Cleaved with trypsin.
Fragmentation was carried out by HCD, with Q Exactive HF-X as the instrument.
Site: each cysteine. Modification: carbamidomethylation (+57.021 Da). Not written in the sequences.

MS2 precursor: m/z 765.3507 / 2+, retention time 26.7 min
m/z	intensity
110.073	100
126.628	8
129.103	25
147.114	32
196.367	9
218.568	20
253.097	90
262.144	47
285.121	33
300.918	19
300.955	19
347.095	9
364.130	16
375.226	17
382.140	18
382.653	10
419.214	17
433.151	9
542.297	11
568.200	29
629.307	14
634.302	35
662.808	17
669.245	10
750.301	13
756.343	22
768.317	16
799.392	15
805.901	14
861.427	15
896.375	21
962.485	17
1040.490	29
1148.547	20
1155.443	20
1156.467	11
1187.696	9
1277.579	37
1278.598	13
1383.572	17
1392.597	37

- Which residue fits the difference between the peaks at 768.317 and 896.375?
  For a gap of 128.058, the match is glutamine (Q), with residue mass 128.059.

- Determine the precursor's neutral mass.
  Taking the proton mass 1.00728 off the m/z and then multiplying by 2 gives 1528.687 Da.

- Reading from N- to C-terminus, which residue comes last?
  K (lysine).

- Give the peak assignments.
  110.073 → Imm-H
253.097 → b2
262.144 → y2
1392.597 → y13
1277.579 → y12
634.302 → y6
147.114 → y1
568.200 → b5
129.103 → y1-18
756.343 → p-18^2
896.375 → b8
1155.443 → b11
1148.547 → y11
382.140 → b3
375.226 → y3
1383.572 → b13
962.485 → y9
768.317 → b7
364.130 → b3-18
861.427 → y8
750.301 → b7-18
669.245 → b6

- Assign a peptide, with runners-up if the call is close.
  HDEGETVQGSDIDK
Est. probability: 99%

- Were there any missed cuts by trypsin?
  There are none.

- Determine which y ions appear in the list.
  y1, y2, y3, y6, y8, y9, y11, y12 and y13.